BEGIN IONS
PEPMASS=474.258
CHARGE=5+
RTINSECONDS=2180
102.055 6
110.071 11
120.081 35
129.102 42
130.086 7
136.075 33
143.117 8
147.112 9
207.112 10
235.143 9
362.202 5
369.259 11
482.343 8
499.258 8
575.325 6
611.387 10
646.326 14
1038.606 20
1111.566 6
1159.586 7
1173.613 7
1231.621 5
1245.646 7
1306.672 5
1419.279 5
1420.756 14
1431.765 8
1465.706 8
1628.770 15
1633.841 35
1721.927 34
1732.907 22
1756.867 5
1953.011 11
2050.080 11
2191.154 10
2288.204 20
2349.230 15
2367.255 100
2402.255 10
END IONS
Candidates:
1. RVIIEKYYTRLGNDFHTNK (99%)
Calculated mass: 2366.2495 Da
Bonds covered: 9 of 18
Protein's organism: Mus musculus
Precursor neutral mass: 2366.254 Da
Order not fixed by the main ion series: R1-I3, Y8-D14, T17-N18
Peak annotations: 102.055 Imm-E | 110.071 Imm-H | 120.081 b2-NH3(2+) | 129.102 y1-H2O | 130.086 y1-NH3 | 136.075 Imm-Y | 147.112 y1 | 362.202 y3 | 369.259 b3 | 482.343 b4 | 499.258 y4 | 611.387 b5 | 646.326 y5 | 1465.706 y12 | 1628.770 y13 | 1721.927 b14 | 1756.867 y14 | 2367.255 precursor

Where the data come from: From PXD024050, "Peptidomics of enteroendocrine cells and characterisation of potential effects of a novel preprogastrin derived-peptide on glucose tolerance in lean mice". The sample comes from Mus musculus. Peptidomics of mouse enteroendocrine cells (FACS-purified NeuroD1/YFP-positive cells), gastrointestinal tissue and primary intestinal culture supernatants to identify novel gut-derived peptides. Designs include regional comparison along the gut, basal versus forskolin/IBMX/glucose-stimulated secretion, and lean versus high fat diet-fed mice. Selected candidate peptides were then tested in vivo for effects on glucose tolerance. The peptides went into the measurement without being digested by a protease. The experiment used Q Exactive as its mass spectrometer.